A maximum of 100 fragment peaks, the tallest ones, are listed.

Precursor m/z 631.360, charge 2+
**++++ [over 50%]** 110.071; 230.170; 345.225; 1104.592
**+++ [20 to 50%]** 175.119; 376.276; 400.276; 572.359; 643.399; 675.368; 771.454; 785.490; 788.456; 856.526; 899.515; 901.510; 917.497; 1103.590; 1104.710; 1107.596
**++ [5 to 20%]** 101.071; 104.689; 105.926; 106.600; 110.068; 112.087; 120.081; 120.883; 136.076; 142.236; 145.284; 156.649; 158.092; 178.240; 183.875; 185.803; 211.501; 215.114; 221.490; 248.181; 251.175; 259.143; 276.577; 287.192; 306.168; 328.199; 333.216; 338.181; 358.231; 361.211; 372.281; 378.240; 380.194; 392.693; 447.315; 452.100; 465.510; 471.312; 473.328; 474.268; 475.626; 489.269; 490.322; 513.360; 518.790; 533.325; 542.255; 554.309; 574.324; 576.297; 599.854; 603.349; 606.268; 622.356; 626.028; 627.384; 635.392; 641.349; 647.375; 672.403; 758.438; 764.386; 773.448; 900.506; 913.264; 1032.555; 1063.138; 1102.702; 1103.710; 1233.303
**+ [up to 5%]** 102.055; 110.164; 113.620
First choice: (+229.16)-MQSVIELGR
Reliability: 99%
Lower-ranked matches: none found
Modified residues: a TMT 6/10/11-plex tag on the N-terminus
Molecular formula: C51[13C]4H97N14[15N]O16S
Calculated mass: 1260.7063 Da
Matched intensity: 31%
Cleavages seen: 7 of 8
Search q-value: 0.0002
Organism: Felis catus
Order not shown by the fragments: L7-G8
Peak labels:
- immonium Q, 101.071
- immonium E, 102.055
- immonium R-NH3, 112.087
- y1-NH3, 158.092
- y1, 175.119
- y2-NH3, 215.114
- tag ion, 230.170
- y3-NH3, 328.199
- a1, 333.216
- y3, 345.225
- b1, 361.211
- y4, 474.268
- b2, 489.269
- b3, 576.297
- parent-H2O^2, 622.356
- a4, 647.375
- b4, 675.368
- y7, 773.448
- b5, 788.456
- y8, 901.510
- b6, 917.497

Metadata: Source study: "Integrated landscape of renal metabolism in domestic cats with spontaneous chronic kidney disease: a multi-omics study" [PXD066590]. The sample is from Felis catus. Conditions of this sample: material: kidney medulla. Proteolysis was carried out with trypsin. Tandem mass spectra were obtained on Orbitrap Fusion Lumos.